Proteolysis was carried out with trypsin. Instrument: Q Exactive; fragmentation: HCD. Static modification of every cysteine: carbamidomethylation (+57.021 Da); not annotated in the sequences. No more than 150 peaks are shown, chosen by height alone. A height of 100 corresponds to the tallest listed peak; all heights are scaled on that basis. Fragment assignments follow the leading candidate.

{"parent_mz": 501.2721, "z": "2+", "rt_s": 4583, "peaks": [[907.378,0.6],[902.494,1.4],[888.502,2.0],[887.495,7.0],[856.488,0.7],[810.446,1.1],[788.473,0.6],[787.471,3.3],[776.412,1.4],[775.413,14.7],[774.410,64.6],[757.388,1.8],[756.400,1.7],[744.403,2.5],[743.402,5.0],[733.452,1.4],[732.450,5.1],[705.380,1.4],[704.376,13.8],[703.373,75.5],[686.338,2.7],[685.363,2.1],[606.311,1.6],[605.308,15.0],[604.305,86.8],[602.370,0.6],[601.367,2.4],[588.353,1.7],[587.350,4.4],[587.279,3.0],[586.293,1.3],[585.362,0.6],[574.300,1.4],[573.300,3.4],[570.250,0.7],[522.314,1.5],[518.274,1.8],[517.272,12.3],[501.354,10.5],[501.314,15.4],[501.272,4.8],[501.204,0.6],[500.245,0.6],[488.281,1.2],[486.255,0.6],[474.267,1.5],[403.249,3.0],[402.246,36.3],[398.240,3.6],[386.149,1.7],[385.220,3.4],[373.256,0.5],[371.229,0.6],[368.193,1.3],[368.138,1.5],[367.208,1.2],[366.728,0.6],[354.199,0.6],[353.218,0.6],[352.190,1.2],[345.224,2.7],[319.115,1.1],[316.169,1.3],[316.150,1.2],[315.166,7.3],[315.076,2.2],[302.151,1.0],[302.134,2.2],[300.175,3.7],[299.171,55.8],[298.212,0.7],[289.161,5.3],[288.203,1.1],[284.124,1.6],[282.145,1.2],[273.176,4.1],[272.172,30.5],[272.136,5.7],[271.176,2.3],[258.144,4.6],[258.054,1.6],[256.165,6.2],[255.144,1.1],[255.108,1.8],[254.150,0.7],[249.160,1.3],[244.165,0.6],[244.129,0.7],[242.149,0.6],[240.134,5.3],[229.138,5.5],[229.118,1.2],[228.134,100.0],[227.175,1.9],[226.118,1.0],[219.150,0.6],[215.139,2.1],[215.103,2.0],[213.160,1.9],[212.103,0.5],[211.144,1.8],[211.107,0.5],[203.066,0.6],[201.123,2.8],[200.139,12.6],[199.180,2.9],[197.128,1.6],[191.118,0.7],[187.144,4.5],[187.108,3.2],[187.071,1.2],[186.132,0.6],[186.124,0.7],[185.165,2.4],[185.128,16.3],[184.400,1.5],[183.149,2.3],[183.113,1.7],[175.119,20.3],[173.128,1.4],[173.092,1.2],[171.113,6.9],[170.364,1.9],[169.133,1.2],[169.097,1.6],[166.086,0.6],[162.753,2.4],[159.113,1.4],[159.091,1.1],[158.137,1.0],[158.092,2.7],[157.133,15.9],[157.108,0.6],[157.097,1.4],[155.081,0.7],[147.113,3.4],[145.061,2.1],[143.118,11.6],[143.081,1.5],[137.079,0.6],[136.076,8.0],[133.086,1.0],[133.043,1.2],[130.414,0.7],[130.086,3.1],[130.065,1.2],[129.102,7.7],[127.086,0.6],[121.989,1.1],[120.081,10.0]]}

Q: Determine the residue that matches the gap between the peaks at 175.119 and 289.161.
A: Peak-to-peak difference 114.042; matches asparagine (N), residue mass 114.043.

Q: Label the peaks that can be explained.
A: internal-AV-CO = 143.12; y1-H2O+ = 157.11; internal-LA-CO = 157.13; y1-NH3+ = 158.09; internal-LA-CO isotope = 158.14; internal-VS-CO = 159.11; internal-VS-H2O = 169.10; internal-AV = 171.11; y1+ = 175.12; internal-LA = 185.13; internal-LA isotope = 186.13; internal-VS = 187.11; a2+ = 200.14; internal-DL-CO = 201.12; internal-SD = 203.07; b2+ = 228.13; internal-DL = 229.12; b2+ isotope = 229.14; internal-AVS-H2O = 240.13; internal-AVS = 258.14; a3+ = 271.18; y2-NH3+ = 272.14; internal-VSD-H2O = 284.12; y2+ = 289.16; b3+ = 299.17; b3+ isotope = 300.18; internal-VSD = 302.13; internal-SDL = 316.15; y6++ = 352.19; internal-LAVS = 371.23; y3-NH3+ = 385.22; b4+ = 398.24; y3+ = 402.25; y3+ isotope = 403.25; precursor++ = 501.27; y4+ = 517.27; y4+ isotope = 518.27; y5-H2O+ = 586.29; y5-NH3+ = 587.28; y5+ = 604.31; y5+ isotope = 605.31; y5+ 2nd isotope = 606.31; y6-H2O+ = 685.36; y6+ = 703.37; y6+ isotope = 704.38; y6+ 2nd isotope = 705.38; y7-H2O+ = 756.40; y7-NH3+ = 757.39; y7+ = 774.41; y7+ isotope = 775.41; y7+ 2nd isotope = 776.41; y8+ = 887.50; y8+ isotope = 888.50

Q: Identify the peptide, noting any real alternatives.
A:
#1 [+43.0058]-ALAVSDLNR (85%)
#2 something else (15%)

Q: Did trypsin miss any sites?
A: Zero.

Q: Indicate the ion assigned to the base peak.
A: m/z 228.134 = b2+; the first 2 residues (AL), charge 1+.

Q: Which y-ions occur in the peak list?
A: y1, y2, y3, y4, y5, y6, y7 and y8.